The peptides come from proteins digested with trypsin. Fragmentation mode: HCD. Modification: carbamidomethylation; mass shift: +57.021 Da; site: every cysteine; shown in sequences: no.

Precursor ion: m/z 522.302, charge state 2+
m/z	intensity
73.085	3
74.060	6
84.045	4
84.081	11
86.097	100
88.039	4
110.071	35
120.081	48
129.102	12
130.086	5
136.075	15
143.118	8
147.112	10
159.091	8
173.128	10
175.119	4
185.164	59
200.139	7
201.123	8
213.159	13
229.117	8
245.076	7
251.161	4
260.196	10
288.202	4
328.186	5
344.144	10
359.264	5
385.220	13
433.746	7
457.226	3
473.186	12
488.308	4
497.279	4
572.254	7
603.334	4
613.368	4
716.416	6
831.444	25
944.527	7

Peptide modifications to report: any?
No.

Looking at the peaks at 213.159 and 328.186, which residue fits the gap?
Here the gap is 115.027, a match for aspartate (D) with its residue mass of 115.027.

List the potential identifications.
VLDLDEVIK
Estimated probability: 99%
Lower-ranked matches: none

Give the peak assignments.
147.112: y1 +K
260.196: y2 +I
359.264: y3 +V
488.308: y4 +E
603.334: y5 +D
716.416: y6 +L
831.444: y7 +D
944.527: y8 +L
213.159: b2 +VL
328.186: b3 +D
129.102: y1-H2O
130.086: y1-NH3
185.164: a2
201.123: internal LD-CO
229.117: internal LD
245.076: internal DE
344.144: internal DLD
457.226: internal LDLD
473.186: internal DLDE
84.045: immonium E-H2O
84.081: immonium K-NH3
86.097: immonium L/I
88.039: immonium D

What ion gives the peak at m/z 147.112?
The peak at m/z 147.112 comes from y1, that is, the last residue (K), charge 1+.

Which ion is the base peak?
What appears at m/z 86.097 is immonium L/I, namely the immonium ion of leucine or isoleucine.

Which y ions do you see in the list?
y1, y2, y3, y4, y5, y6, y7 and y8.